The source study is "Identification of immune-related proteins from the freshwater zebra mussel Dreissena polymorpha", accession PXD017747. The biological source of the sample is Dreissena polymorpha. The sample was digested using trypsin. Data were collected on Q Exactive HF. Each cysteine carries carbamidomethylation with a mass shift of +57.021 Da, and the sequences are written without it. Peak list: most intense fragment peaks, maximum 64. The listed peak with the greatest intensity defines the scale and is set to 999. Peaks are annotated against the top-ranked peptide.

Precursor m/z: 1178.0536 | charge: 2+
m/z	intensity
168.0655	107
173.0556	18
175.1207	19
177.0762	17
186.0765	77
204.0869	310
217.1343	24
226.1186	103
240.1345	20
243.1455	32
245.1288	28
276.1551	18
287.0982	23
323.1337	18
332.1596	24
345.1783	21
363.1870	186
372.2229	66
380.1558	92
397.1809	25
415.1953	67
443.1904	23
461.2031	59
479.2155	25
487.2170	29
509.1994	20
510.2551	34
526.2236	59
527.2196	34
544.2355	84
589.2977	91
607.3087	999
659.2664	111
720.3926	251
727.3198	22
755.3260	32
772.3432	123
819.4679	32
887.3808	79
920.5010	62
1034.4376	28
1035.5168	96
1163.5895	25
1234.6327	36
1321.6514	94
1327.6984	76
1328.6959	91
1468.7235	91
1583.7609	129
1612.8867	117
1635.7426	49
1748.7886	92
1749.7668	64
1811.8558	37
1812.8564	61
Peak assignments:
  276.1551 y2 +EK
  363.1870 y3 +S
  510.2551 y4 +F
  607.3087 y5 +P
  720.3926 y6 +L
  819.4679 y7 +V
  920.5010 y8 +T
  1035.5168 y9 +D
  1163.5895 y10 +Q
  1234.6327 y11 +A
  1321.6514 y12 +S
  1468.7235 y13 +F
  1583.7609 y14 +D
  1811.8558 y16 +DI
  173.0556 b2 +GD
  287.0982 b3 +N
  415.1953 b4 +K
  544.2355 b5 +E
  659.2664 b6 +D
  772.3432 b7 +I
  887.3808 b8 +D
  1034.4376 b9 +F
  1635.7426 b15
  1748.7886 b16 +L
  345.1783 y3-18
  589.2977 y5-18
  397.1809 b4-18
  526.2236 b5-18
  527.2196 b5-17
  755.3260 b7-17
  217.1343 int. PF-28
  243.1455 int. NK
  245.1288 int. PF
  332.1596 int. PFS
  461.2031 int. PFSE
  487.2170 int. DNKE
  1812.8564 y16 iso1
Best hit: GDNKEDIDFSAQDTVLPFSEK
Assignment confidence: 99%
Theoretical neutral mass: 2354.0914 Da
Mass error: +0.5 ppm
Matched intensity: 72%
Bonds covered: 18 of 20
Taxon: Dreissena polymorpha
Observed mass: 2354.093 Da
Order taken from the database: G1-D2, E20-K21